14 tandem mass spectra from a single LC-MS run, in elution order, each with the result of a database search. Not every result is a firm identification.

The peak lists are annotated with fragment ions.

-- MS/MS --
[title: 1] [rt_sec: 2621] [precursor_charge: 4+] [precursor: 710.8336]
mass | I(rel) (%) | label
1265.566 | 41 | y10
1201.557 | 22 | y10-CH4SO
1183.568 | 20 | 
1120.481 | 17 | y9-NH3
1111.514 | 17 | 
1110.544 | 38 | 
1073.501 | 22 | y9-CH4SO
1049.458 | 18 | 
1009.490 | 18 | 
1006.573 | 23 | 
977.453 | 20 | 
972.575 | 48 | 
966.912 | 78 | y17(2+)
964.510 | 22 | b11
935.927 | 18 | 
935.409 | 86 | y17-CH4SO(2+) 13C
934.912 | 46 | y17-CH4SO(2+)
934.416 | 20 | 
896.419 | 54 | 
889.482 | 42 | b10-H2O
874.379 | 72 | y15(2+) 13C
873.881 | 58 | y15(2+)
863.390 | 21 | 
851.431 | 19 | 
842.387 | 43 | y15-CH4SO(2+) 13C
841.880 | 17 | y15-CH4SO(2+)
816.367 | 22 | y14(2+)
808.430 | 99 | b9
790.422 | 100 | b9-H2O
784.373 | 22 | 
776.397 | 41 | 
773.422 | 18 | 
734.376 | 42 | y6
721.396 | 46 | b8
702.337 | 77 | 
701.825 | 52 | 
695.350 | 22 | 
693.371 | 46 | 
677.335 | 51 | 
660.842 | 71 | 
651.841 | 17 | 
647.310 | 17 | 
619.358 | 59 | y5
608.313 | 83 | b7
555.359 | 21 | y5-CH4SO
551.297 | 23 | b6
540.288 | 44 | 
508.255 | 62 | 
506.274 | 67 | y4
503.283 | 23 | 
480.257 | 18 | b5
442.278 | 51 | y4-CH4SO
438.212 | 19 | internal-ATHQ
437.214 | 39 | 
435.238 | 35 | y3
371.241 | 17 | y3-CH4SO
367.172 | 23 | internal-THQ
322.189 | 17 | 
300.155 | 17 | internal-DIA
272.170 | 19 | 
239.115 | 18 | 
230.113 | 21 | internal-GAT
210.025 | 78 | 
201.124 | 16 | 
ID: IGATHAGISVGEDGATHQC[Carbamidomethyl]NEDIALM[Oxidation]R as its M+1 isotope [very high]

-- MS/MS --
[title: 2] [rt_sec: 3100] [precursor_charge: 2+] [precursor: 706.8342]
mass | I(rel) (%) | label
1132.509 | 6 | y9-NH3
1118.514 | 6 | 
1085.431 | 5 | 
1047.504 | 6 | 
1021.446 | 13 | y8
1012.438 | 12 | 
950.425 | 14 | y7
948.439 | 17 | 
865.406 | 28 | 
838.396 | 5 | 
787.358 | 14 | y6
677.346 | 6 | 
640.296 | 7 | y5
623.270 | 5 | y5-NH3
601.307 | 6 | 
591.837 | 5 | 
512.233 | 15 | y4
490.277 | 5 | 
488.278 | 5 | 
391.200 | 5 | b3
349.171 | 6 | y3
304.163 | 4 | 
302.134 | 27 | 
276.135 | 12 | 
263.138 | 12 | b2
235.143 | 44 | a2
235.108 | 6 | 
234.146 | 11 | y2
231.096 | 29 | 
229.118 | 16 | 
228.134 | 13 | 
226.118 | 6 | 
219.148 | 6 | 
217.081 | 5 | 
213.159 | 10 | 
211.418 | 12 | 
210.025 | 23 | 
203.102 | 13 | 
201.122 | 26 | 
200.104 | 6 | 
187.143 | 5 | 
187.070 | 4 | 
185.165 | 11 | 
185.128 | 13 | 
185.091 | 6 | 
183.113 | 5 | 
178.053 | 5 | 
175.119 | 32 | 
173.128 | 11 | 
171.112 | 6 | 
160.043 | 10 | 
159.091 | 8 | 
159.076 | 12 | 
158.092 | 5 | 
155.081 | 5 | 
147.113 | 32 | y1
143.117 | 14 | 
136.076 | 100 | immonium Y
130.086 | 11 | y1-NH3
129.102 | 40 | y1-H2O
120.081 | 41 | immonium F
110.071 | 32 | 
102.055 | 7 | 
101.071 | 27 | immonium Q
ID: YVQAYFQYDSK as its M+1 isotope [very high]

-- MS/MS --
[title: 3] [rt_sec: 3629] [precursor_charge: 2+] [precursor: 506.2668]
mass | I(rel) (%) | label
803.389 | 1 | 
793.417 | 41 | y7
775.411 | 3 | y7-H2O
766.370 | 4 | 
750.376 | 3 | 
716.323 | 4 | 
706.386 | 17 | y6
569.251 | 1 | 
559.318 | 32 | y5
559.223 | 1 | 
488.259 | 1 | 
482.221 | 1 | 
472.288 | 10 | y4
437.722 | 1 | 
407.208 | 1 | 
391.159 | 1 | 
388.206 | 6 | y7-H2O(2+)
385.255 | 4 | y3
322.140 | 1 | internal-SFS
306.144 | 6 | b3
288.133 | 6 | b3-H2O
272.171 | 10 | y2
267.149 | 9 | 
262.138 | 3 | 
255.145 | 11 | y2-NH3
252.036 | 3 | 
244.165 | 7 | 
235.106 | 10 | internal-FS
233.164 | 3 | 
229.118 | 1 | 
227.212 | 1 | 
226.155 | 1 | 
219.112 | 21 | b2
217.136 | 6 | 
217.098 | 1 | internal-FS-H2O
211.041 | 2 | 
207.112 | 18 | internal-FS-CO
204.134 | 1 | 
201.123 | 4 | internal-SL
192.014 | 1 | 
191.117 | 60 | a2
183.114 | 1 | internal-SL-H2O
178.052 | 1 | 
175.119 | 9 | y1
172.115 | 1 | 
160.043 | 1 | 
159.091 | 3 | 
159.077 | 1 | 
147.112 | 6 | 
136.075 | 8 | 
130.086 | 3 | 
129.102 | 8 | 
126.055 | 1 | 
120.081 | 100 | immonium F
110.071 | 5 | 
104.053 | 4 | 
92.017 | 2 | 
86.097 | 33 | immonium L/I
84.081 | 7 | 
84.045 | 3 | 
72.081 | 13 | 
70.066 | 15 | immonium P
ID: AFSFSSLPR [very high]

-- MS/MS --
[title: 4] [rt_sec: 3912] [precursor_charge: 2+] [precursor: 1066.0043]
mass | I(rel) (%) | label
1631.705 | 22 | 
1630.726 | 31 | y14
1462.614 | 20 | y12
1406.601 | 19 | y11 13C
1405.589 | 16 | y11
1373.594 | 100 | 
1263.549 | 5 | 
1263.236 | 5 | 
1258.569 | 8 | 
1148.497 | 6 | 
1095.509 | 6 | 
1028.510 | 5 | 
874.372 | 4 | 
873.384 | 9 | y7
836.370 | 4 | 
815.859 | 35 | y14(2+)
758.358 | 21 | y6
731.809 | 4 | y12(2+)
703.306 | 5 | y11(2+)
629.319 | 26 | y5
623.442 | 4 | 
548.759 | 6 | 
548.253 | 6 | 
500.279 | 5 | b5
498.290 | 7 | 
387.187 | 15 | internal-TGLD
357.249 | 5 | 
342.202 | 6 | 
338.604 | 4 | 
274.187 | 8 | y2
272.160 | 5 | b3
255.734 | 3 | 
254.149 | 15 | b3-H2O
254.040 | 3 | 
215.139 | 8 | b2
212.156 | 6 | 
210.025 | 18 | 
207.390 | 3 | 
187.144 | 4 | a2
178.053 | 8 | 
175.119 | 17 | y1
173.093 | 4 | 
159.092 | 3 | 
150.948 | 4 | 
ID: ITGLDPAGPC[Carbamidomethyl]FQDEPEEVR as its M+1 isotope [very high]

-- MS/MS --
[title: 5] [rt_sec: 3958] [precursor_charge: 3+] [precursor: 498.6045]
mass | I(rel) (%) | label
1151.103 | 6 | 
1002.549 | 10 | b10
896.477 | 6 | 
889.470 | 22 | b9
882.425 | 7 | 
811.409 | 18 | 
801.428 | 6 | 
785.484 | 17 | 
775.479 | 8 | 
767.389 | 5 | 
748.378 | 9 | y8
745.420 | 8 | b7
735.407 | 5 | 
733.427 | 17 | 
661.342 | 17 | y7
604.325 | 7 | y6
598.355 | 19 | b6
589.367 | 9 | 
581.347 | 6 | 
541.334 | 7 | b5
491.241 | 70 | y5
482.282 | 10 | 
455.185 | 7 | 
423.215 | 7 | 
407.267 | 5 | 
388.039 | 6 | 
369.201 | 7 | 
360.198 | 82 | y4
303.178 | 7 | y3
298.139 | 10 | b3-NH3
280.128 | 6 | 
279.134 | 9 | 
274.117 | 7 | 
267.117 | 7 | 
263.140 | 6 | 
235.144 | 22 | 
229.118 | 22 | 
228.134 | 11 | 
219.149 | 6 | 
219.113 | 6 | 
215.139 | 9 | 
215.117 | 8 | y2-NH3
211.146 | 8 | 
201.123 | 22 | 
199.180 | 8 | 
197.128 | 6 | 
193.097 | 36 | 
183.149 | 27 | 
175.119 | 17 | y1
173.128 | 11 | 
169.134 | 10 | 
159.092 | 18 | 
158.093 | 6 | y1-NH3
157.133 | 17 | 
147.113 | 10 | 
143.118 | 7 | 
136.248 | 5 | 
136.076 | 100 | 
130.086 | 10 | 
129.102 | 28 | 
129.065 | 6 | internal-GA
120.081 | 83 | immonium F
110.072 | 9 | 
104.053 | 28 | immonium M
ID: KGEILGFSGLMGAGR as its M+1 isotope [very high]

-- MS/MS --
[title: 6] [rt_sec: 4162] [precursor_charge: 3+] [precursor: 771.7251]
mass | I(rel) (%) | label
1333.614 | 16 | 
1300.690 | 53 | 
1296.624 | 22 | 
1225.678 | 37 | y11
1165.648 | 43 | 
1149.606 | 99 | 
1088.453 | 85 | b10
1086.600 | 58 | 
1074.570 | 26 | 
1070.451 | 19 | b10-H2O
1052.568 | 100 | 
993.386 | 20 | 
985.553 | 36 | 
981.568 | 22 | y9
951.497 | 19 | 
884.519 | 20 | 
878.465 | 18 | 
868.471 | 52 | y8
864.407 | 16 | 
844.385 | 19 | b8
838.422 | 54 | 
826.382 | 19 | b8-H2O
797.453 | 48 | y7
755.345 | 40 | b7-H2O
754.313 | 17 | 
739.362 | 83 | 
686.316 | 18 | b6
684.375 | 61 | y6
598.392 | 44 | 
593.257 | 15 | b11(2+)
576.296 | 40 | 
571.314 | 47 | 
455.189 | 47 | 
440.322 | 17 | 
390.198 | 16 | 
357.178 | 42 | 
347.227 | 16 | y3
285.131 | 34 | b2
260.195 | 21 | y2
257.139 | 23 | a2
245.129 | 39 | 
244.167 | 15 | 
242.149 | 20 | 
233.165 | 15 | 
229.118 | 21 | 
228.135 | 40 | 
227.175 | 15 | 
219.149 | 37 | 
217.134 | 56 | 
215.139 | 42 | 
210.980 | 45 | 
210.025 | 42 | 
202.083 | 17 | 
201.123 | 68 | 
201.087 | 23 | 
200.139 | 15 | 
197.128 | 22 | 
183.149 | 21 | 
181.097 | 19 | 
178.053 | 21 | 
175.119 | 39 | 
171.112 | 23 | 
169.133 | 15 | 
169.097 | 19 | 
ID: HFSISNSAEDPFIAIHAESKL [very high]

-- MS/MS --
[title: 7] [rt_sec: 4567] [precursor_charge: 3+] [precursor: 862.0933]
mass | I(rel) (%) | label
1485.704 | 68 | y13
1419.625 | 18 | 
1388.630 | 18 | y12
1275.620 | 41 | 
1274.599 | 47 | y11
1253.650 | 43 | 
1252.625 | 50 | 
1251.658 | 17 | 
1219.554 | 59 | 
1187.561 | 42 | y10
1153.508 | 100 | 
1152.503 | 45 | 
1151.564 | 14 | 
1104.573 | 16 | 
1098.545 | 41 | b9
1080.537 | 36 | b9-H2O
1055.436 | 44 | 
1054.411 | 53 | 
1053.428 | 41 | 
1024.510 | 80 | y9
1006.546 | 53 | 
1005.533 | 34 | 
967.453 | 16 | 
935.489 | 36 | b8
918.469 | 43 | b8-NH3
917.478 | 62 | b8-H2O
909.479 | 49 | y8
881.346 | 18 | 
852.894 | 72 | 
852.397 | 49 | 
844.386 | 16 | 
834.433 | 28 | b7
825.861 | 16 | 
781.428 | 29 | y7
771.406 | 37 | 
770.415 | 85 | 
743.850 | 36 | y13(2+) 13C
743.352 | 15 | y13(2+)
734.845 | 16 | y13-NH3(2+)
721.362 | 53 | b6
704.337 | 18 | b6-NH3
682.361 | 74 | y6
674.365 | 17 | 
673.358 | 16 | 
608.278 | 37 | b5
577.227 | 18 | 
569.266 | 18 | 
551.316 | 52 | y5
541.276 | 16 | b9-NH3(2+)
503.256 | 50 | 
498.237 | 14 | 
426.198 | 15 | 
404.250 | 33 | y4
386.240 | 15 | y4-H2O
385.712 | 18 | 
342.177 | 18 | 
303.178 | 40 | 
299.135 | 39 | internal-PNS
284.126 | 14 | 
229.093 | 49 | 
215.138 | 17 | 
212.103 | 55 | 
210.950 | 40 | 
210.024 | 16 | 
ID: LNHNELLTYPNSYDQVMFGTVK as its M+1 isotope [very high]

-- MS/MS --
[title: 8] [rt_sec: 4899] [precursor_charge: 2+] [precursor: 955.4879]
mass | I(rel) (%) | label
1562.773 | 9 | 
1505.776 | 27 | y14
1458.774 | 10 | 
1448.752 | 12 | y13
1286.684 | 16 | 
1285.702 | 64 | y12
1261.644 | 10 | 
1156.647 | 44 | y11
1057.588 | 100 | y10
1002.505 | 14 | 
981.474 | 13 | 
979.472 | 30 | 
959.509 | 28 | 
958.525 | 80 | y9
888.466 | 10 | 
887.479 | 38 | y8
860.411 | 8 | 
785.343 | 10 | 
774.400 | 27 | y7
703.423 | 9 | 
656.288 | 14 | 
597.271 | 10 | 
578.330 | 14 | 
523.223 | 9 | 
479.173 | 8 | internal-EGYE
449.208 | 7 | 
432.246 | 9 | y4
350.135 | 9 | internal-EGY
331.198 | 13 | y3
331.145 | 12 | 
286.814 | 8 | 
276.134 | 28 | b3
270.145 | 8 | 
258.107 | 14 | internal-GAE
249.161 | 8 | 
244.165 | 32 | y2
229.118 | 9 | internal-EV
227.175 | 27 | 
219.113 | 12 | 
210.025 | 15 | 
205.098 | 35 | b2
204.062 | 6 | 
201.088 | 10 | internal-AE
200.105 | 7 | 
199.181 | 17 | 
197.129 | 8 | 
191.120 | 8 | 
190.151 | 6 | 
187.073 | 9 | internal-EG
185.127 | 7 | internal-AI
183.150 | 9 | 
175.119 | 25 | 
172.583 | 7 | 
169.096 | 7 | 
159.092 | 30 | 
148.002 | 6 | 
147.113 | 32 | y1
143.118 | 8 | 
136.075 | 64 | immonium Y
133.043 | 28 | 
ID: FGAEGYEVVAINDLTSPK [very high]

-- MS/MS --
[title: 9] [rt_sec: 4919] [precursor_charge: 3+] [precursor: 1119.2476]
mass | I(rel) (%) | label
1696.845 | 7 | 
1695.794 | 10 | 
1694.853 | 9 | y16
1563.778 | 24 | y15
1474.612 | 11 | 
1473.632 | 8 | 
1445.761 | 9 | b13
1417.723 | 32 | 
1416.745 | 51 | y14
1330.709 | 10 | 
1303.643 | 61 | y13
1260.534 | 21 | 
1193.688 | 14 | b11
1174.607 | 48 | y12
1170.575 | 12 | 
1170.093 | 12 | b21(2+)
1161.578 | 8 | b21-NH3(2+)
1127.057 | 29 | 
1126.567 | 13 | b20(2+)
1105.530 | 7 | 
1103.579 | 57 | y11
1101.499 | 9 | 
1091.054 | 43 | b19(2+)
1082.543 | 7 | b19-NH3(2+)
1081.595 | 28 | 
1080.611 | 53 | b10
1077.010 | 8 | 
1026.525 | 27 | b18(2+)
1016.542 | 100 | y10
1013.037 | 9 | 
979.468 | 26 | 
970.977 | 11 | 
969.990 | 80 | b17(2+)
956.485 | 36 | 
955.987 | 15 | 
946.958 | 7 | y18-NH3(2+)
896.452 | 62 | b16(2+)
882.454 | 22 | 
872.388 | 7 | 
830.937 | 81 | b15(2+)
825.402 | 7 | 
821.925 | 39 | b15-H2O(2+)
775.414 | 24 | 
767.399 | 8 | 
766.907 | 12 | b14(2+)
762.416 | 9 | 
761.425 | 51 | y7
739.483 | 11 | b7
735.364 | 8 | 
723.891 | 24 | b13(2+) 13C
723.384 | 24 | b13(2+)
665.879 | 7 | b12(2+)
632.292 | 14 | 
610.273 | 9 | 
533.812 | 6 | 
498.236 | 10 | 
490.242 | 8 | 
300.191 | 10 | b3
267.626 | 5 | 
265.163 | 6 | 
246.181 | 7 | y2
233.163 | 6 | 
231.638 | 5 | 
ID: TVVLGIRPEDIHDSQMFIEASPSAPMTSVVK as its M+1 isotope [very high]

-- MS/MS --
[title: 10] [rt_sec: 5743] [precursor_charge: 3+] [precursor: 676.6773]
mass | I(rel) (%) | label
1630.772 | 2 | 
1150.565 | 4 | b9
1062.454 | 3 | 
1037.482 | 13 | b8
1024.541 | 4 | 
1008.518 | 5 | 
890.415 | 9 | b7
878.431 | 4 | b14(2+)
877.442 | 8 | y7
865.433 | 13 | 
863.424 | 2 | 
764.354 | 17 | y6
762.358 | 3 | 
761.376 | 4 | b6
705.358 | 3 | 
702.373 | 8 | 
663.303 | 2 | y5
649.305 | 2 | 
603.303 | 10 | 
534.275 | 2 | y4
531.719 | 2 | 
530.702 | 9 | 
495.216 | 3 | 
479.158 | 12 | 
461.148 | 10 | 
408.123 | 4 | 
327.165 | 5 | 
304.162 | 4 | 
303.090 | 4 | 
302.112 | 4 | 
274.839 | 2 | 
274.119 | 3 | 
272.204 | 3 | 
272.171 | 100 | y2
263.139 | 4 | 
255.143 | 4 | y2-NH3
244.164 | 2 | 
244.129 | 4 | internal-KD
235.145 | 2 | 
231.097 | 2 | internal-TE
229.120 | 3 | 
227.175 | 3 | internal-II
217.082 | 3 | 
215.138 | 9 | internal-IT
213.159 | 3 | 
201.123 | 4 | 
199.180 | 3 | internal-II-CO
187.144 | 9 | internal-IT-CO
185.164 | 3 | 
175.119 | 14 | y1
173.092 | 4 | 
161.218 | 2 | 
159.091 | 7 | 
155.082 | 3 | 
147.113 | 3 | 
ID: FKDQEIEFIITEFDPR as its M+1 isotope [very high]

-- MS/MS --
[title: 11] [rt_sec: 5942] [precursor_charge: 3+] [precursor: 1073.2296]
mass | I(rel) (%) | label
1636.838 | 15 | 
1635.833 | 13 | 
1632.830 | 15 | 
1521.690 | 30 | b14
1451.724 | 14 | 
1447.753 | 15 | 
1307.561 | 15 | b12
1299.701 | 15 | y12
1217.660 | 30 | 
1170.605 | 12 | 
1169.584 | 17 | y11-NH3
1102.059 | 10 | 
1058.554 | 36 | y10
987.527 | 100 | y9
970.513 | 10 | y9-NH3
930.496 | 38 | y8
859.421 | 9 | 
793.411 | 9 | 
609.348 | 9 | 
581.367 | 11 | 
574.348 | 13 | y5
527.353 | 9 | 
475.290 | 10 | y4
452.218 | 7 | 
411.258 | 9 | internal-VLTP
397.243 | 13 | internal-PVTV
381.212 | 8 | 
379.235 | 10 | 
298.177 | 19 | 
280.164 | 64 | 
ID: VGM[Oxidation]TQIFNEDGVLTPVTVLQAGPC[Carbamidomethyl]VVTQVK as its M+1 isotope [low]

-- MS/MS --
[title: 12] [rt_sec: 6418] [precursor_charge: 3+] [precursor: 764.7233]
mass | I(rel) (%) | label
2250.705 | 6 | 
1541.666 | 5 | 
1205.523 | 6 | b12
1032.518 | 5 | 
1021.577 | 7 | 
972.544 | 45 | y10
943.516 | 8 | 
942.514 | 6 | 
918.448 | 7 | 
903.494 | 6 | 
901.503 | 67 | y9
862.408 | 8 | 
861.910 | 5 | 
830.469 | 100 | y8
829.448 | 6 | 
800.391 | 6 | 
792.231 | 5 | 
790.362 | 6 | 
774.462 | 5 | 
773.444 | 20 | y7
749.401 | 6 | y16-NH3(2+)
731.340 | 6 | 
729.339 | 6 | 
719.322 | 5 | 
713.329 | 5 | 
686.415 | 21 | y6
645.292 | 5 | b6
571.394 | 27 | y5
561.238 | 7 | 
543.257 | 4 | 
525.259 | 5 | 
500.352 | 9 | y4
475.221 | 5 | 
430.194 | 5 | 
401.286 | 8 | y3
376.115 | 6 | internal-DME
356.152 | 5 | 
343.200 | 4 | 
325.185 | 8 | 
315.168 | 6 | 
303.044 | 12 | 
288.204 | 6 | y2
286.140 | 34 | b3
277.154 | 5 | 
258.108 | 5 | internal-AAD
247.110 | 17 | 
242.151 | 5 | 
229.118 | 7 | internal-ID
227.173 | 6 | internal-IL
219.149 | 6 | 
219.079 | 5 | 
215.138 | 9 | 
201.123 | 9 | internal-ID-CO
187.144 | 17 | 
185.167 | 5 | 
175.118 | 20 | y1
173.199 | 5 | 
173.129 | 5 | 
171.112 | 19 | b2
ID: GIDMEVMTAAADLAAGSDAVILR as its M+2 isotope [very high]

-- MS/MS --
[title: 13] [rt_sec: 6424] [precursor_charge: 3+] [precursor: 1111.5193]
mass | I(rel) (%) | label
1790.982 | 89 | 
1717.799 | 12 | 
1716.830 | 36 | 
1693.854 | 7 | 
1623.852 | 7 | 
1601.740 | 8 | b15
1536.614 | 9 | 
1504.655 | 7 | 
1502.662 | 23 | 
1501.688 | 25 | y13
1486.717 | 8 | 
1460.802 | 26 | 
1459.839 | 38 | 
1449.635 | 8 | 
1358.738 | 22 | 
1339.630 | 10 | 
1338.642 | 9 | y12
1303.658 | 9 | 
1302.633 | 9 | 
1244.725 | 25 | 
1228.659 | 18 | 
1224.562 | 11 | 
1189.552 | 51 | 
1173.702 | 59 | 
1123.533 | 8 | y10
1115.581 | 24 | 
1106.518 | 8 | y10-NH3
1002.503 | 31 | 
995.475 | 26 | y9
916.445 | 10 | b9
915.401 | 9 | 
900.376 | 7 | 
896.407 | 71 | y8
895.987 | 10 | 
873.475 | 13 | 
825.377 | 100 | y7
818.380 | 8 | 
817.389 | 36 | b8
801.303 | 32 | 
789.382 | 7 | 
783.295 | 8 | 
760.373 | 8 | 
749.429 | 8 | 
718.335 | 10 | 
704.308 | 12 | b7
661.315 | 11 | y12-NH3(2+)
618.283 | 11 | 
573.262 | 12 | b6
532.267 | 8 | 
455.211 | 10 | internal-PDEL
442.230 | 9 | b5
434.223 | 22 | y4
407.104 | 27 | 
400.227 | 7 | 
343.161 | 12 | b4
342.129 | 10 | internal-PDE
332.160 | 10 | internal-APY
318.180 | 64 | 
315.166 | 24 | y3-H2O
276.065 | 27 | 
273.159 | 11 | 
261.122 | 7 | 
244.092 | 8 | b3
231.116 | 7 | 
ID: AGDVVMMLVPDELC[Carbamidomethyl]ADIYNTQVAPYMTEGK as its M+2 isotope [high]; else AGDVVMMLVPDELC[Carbamidomethyl]ADIYN[Deamidated]TQVAPYMTEGK as its M+1 isotope [very low]

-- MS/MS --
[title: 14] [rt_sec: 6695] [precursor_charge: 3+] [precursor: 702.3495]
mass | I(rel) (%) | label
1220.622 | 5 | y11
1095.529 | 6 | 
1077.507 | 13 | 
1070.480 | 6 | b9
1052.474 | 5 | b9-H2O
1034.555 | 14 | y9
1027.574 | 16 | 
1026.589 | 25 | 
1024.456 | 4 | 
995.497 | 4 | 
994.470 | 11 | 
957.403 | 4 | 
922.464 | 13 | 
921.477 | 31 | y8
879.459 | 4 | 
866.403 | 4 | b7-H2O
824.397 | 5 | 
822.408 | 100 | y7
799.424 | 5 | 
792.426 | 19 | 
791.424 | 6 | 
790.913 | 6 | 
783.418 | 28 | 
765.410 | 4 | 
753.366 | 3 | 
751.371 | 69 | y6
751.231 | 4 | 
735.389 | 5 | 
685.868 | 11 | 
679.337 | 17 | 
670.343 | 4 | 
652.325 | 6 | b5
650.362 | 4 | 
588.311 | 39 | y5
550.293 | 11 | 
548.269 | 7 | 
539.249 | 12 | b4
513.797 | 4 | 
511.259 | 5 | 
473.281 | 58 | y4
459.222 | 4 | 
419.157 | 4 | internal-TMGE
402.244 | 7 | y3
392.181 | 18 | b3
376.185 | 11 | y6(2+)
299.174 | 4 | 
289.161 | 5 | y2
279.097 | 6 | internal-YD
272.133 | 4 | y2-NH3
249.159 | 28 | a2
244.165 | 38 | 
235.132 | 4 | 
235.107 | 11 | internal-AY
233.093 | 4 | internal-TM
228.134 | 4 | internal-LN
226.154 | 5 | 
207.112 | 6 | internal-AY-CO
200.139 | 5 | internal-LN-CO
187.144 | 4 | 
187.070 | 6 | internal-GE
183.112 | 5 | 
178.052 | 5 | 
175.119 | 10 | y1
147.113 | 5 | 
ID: LYDFITMGELVAYDALNR as its M+1 isotope [very high]

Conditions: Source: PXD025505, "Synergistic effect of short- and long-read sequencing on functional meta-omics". The study compares short-read, long-read and hybrid metagenomic assemblies for gene and protein prediction. For one human fecal sample from a healthy volunteer, metatranscriptomic and metaproteomic data were used to check the metagenome-based protein predictions. The single metaproteomic run is searched against the predicted protein databases. Conditions of this sample: organism: human gut metagenome; material: feces; clinical group: healthy; extract: protein fraction from sequential DNA/RNA/protein extraction, in-gel tryptic digest. The digestion used trypsin. Spectra were acquired on Q Exactive HF.